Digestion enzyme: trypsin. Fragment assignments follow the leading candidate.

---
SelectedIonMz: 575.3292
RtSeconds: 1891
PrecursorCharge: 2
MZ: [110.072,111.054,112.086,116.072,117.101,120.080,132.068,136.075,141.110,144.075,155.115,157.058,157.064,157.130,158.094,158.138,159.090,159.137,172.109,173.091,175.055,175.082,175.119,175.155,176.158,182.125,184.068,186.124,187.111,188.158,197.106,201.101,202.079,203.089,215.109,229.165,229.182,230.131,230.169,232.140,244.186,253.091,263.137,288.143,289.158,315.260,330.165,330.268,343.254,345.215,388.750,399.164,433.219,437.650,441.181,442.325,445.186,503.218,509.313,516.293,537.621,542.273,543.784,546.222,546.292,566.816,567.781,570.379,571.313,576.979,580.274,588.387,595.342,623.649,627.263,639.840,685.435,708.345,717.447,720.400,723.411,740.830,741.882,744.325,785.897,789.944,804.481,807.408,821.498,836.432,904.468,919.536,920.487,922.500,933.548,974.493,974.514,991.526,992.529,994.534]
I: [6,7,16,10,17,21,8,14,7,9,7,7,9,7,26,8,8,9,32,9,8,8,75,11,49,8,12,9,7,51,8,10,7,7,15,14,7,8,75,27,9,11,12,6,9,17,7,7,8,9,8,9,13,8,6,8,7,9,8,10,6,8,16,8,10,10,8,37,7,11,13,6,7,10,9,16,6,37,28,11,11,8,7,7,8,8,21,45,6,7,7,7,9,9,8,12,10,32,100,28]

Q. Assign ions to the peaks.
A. [(175.119, "y1 +R"), (232.140, "y2 +G"), (433.219, "y4 +SN"), (580.274, "y5 +F"), (708.345, "y6 +Q"), (807.408, "y7 +V"), (343.254, "b1 +(+229.16)-L"), (442.325, "b2 +V"), (570.379, "b3 +Q"), (717.447, "b4 +F"), (804.481, "b5 +S"), (158.094, "y1-NH3"), (315.260, "a1"), (566.816, "parent-NH3++"), (112.086, "immonium R-NH3"), (120.080, "immonium F"), (230.169, "intact tag")]

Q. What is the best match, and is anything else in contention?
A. (+229.16)-LVQFSNGR (prob. 0.99)

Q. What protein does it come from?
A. ethanolamine-phosphate cytidylyltransferase (HaLaN_01683, A0A699YIX1, Haematococcus lacustris), residues 232 to 239.

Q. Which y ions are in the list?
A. y1, y2, y4, y5, y6 and y7.

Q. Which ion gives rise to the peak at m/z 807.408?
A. m/z 807.408 represents y7, namely the last 7 residues (VQFSNGR), charge 1+.